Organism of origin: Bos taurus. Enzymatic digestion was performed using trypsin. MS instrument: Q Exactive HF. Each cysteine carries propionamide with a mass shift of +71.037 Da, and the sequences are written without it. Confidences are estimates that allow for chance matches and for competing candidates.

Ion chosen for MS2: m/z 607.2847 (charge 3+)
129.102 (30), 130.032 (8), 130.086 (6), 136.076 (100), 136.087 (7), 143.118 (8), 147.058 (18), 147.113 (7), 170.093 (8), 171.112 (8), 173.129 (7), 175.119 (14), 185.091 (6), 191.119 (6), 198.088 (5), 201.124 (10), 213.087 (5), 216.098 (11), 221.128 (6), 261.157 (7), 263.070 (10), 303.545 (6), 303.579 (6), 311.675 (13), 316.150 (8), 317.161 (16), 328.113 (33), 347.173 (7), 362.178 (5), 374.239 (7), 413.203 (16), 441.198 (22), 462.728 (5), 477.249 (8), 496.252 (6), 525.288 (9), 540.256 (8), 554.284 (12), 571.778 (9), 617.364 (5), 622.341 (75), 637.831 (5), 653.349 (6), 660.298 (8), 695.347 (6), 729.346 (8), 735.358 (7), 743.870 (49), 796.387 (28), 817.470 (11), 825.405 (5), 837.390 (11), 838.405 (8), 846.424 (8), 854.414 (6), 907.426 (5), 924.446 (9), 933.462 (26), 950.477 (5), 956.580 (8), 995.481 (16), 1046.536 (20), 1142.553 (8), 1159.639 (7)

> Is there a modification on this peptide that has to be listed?
No, there is none to report.

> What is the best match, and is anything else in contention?
GGTFTDVFAQCPGGHVR
Probability correct: 0.90

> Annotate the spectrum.
175.12 [y1]; 198.09 [b3-H2O]; 216.10 [b3]; 311.68 [y6^2]; 316.15 [internal-TDV]; 347.17 [internal-FAQ]; 462.73 [y8^2]; 525.29 [y5]; 571.78 [y10^2]; 622.34 [y6]; 660.30 [b7-H2O]; 729.35 [y13^2]; 796.39 [y7]; 907.43 [y8-NH3]; 924.45 [y8]; 995.48 [y9]; 1142.55 [y10]

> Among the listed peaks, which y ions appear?
y1, y5, y6, y7, y8, y9, y10 and y13.